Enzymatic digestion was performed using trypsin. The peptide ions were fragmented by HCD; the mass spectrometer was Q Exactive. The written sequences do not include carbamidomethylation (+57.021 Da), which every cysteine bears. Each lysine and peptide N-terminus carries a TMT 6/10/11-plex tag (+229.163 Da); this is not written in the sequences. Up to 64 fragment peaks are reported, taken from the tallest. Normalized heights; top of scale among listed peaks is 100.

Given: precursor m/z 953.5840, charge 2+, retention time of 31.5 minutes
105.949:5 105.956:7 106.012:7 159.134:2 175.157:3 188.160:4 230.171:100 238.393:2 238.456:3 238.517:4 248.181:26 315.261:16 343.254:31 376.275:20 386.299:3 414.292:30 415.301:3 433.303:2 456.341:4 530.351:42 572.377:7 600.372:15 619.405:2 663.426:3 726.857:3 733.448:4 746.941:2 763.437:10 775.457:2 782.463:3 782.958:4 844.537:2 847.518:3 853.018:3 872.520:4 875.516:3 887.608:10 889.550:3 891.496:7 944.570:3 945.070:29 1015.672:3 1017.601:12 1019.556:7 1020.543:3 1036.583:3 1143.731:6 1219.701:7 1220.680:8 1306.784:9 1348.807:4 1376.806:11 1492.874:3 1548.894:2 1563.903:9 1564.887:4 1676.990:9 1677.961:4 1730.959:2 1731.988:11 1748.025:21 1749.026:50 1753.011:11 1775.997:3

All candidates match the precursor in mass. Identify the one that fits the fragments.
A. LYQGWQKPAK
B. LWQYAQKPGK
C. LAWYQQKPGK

Answer: C, LAWYQQKPGK. Totals of matched b and y ions: 4 for A, 11 for B and 19 for C.

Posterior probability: 99%
What each peak is:
230.171	whole tag
315.261	a1
343.254	b1
376.275	y1
386.299	a2
414.292	b2
433.303	y2
530.351	y3
572.377	y6 2+
600.372	b3
746.941	y8 2+
763.437	b4
782.463	y9 2+
782.958	y9 2+ M+1
887.608	y4
891.496	b5
944.570	prec-H2O 2+
945.070	prec-NH3 2+
1015.672	y5
1019.556	b6
1143.731	y6
1306.784	y7
1376.806	b7
1492.874	y8
1563.903	y9